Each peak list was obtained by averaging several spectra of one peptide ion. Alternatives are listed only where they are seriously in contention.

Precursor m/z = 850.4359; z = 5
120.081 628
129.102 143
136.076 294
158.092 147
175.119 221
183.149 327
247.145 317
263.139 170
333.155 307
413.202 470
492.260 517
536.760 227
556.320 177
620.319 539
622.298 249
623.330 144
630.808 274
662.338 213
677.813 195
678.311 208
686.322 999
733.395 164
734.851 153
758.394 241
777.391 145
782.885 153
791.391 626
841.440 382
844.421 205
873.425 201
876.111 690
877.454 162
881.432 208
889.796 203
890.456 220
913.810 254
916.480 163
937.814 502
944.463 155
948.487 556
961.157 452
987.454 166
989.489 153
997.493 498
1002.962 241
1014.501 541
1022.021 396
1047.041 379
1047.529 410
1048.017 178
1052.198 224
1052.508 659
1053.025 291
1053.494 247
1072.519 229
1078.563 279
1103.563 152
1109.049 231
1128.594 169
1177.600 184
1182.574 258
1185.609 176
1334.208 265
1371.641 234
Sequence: HEHQLIDAQNGQPLPTVDVIFPIVHGTLGEDGSLQGM(+15.99)LR, 0.99
Monoisotopic mass: 4247.1433 Da
Explained intensity: 51%
Protein match: D-alanine--D-alanine ligase A (ddlA, P0A6J8)
Residues: 83-121
Residues whose order the peaks leave open: H1-I6, N10-G11, P15-V17, P22-D31, G32-S33, G36-L38
Fragment ions:
686.322: b12 2+
120.081: Imm-F
791.391: b14 2+
948.487: y18 2+
620.319: y5
492.260: y4
997.493: b18 2+
413.202: int(PTVD)
1022.021: y19 2+
1078.563: y20 2+
1334.208: y25 2+
622.298: b11 2+
758.394: b6
1371.641: b12
1072.519: b9
536.760: b9 2+
175.119: y1
678.311: b12-NH3 2+ isotope
881.432: b16-H2O 2+
889.796: y25 3+
873.425: b7
677.813: b12-NH3 2+
556.320: y5-CH4SO
1185.609: y22 2+
733.395: y6
916.480: y18-CH4SO 2+
877.454: y8
944.463: b8
782.885: b14-NH3 2+
734.851: b13 2+
1103.563: b20 2+
158.092: y1-NH3

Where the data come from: The sample was sourced from Escherichia coli. Fragmentation type: HCD.